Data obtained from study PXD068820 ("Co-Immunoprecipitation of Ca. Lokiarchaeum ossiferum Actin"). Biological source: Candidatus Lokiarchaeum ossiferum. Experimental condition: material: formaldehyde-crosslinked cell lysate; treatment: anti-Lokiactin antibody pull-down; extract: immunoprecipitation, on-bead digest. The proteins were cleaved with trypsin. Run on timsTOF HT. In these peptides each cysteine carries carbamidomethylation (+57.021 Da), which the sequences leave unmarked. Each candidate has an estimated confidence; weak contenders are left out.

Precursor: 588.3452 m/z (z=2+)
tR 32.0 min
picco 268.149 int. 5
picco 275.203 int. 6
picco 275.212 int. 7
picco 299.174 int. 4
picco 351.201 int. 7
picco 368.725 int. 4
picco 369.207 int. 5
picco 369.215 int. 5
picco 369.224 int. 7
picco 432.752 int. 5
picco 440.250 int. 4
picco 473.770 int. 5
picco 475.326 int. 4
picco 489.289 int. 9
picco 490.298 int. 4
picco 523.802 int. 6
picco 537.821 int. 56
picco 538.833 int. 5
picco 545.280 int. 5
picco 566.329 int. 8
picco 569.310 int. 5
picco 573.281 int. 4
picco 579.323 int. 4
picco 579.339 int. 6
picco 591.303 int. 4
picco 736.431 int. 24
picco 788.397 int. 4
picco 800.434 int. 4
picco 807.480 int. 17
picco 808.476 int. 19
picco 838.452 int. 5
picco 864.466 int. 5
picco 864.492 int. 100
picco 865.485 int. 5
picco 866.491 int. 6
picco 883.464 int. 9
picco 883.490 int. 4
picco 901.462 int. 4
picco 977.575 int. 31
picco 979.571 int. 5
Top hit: TPIGAFGGSLKK
Confidence in the match: 99%
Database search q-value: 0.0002; Protein: 3-ketoacyl-CoA thiolase (NEF87_001581, A0ABY6HP46); Organism: Candidatus Lokiarchaeum; Neutral mass: 1174.676 Da; Order not shown by the fragments: F6-G8
Ions assigned: 275.212 is y(2), 351.201 is b(4)-H2O, 368.725 is y(7)++, 369.215 is b(4), 432.752 is y(9)++, 440.250 is b(5), 475.326 is y(4), 489.289 is y(10)++, 537.821 is y(11)++, 569.310 is b(6)-H2O, 579.339 is p-H2O++, 736.431 is y(7), 788.397 is b(9), 807.480 is y(8), 864.492 is y(9), 883.464 is b(10)-H2O, 901.462 is b(10), 977.575 is y(10)